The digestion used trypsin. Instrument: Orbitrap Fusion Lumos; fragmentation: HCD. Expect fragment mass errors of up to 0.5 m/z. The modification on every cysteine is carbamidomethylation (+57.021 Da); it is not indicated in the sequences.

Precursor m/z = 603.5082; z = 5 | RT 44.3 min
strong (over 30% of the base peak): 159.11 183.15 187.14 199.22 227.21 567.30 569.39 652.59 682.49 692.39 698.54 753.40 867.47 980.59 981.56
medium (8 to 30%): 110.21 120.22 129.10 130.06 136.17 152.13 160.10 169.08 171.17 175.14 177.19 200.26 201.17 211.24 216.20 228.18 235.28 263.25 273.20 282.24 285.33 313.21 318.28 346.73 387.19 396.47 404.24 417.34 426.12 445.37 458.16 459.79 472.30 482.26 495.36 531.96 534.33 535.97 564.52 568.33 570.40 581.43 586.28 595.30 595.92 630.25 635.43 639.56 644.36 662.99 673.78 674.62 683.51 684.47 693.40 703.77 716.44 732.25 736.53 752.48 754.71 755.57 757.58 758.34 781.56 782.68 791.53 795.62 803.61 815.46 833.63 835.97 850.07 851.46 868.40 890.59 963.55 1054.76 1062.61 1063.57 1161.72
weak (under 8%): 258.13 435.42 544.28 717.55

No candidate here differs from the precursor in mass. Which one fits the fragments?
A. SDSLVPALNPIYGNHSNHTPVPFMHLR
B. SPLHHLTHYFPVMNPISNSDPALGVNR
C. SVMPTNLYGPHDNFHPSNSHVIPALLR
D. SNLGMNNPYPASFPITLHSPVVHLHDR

C. Totals of matched b and y ions: 9 for A, 6 for B, 24 for C and 3 for D.

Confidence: 0.99
Peak annotations: {"immonium H": 110.21, "immonium F": 120.22, "immonium Y": 136.17, "a2": 159.11, "b2-H2O": 169.08, "y1": 175.14, "b2": 187.14, "b3": 318.28, "y4": 472.30, "y5": 569.39, "y5 isotope": 570.40, "b6": 630.25, "y6": 682.49, "y6 isotope": 683.51, "y7": 781.56, "y7 isotope": 782.68, "y15++": 851.46, "y23+++": 867.47, "b9": 963.55, "y19++": 1054.76}